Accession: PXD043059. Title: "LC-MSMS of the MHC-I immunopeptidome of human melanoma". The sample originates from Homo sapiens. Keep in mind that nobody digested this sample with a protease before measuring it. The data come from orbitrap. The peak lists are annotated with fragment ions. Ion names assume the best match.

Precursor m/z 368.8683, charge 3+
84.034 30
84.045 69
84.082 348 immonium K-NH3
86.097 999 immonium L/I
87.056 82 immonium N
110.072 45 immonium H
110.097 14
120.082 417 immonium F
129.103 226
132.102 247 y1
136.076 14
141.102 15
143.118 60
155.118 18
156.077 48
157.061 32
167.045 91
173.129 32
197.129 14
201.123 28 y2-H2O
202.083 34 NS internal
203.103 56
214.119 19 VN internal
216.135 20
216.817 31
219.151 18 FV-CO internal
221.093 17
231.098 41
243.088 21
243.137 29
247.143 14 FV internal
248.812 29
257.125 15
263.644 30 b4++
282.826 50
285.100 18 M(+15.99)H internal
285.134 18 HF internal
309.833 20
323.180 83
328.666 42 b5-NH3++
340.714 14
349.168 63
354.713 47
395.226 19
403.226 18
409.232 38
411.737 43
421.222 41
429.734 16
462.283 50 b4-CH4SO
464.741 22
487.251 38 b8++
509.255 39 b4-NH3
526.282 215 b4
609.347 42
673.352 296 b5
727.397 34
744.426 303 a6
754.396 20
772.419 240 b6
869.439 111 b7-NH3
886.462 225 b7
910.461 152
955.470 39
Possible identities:
#1 KLM(+15.99)HFVNSL, 0.99
Theoretical neutral mass: 1103.5798 Da; Precursor error: +3.0 ppm; Matched intensity: 70%; Bonds covered: 5 of 8; Organism: Homo sapiens; Neutral mass: 1103.583 Da; Stretches of unproven order: K1-H4